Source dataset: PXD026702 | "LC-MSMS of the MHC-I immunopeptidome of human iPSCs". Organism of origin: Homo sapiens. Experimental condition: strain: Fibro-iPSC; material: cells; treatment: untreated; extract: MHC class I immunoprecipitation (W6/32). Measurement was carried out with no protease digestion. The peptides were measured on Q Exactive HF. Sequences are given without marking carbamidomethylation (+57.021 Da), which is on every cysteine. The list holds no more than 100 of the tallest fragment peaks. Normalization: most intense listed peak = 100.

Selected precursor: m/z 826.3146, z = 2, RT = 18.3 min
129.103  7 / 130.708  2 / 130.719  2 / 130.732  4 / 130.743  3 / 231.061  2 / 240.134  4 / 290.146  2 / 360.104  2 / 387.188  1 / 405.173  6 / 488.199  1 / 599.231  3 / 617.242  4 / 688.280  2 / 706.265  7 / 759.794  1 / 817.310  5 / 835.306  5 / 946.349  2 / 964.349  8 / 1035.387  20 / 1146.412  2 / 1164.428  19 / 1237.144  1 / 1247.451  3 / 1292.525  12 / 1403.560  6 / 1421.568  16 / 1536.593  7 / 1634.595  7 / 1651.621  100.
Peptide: DDEKEAEEGEDDRD (99%)
PTMs: none
Elemental formula: C62H94N18O35
Precursor error: +1.1 ppm
Explained intensity: 86%
Residues the ladder does not order: G9-D11
Peak identities: 231.061 is b2, 290.146 is y2, 360.104 is b3, 387.188 is internal-EKE, 405.173 is y3, 488.199 is b4, 599.231 is b5-H2O, 617.242 is b5, 688.280 is b6, 706.265 is y6, 759.794 is b13++, 835.306 is y7, 964.349 is y8, 1035.387 is y9, 1146.412 is y10-H2O, 1164.428 is y10, 1247.451 is b11, 1292.525 is y11, 1403.560 is y12-H2O, 1421.568 is y12, 1536.593 is y13, 1651.621 is p